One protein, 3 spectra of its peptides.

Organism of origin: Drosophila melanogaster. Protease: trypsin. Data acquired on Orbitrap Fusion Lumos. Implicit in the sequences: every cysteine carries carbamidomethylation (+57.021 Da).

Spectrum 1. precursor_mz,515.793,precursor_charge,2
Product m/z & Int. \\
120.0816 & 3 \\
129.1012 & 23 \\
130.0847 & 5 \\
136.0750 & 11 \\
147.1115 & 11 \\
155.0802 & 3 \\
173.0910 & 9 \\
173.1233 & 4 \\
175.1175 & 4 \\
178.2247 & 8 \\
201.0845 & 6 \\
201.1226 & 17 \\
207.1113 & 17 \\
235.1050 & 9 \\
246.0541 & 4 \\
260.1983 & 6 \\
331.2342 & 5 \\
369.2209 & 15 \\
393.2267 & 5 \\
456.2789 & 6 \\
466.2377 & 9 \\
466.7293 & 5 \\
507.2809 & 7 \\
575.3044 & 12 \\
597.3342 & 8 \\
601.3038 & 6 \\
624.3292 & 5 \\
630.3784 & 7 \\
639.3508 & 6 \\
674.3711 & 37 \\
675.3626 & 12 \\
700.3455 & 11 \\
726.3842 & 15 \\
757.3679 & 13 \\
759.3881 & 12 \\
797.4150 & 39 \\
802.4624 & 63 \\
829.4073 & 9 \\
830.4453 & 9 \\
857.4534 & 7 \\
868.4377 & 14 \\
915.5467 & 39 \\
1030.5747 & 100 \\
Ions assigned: 147.11 y(1), 260.20 y(2), 331.23 y(3), 575.30 y(5), 674.37 y(6), 802.46 y(7), 915.55 y(8), 456.28 b(4), 700.35 b(6), 129.10 y(1)-H2O, 130.08 y(1)-NH3, 393.23 y(7)-NH3²⁺, 201.12 a(2), 507.28 precursor-NH3²⁺, 1030.57 precursor
Match: DLKVEDAIK - almost certain

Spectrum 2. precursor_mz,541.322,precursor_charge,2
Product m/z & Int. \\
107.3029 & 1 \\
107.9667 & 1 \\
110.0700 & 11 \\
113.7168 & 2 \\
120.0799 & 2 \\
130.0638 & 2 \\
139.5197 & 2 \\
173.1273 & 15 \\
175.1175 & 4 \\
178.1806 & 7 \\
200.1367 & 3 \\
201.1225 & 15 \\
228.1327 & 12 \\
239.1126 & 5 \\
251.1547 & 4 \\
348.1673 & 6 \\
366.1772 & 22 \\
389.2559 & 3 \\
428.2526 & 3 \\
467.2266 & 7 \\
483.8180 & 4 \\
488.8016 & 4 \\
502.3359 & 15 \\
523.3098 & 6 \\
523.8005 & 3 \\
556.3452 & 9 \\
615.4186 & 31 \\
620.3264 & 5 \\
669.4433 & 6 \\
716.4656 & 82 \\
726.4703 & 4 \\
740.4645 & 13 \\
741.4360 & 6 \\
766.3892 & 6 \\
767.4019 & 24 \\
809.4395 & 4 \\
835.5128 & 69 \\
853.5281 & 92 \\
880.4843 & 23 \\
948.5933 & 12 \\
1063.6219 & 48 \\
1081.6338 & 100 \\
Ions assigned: 175.12 y(1), 389.26 y(3), 502.34 y(4), 615.42 y(5), 716.47 y(6), 853.53 y(7), 483.82 y(8)²⁺, 366.18 b(3), 467.23 b(4), 835.51 y(7)-H2O, 948.59 y(8)-H2O, 348.17 b(3)-H2O, 201.12 a(2), 1081.63 precursor, 239.11 internal HT, 110.07 imm(H)
Match: DLHTILTLR - almost certain

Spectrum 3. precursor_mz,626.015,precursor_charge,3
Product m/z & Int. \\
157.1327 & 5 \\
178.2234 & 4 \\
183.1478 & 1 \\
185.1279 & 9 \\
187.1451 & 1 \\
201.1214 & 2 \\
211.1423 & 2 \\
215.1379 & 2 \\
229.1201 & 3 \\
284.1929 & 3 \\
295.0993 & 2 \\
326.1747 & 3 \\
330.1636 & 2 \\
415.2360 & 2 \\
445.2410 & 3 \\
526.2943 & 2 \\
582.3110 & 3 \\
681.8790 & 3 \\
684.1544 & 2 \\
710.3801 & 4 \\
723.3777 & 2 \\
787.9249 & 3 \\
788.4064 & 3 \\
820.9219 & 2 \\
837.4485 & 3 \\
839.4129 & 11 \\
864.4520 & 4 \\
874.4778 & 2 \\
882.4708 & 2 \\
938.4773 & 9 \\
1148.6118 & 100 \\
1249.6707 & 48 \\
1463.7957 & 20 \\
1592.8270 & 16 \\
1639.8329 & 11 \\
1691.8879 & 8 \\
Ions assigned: 582.31 y(5), 710.38 y(6), 839.41 y(7), 938.48 y(8), 526.29 y(9)²⁺, 1148.61 y(10), 1249.67 y(11), 681.88 y(12)²⁺, 1463.80 y(13), 1592.83 y(14), 1691.89 y(15), 185.13 b(2), 284.19 b(3), 787.92 y(14)-H2O²⁺, 788.41 y(14)-NH3²⁺, 837.45 y(15)-H2O²⁺, 157.13 a(2), 183.15 internal PI-CO, 187.15 internal TL-CO, 201.12 internal VE-CO, 211.14 internal PI, 215.14 internal TL, 229.12 internal VE, 330.16 internal VET
Match: LAVETLTPIVEQHQAAR - almost certain

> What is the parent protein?
Tryptophan--tRNA ligase, cytoplasmic (TrpRS, Q0KI98).

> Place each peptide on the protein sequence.
DLHTILTLR (103-111), DLKVEDAIK (166-174), LAVETLTPIVEQHQAAR (393-409).

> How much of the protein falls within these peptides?
Sequence coverage: 35/430 residues, 8%.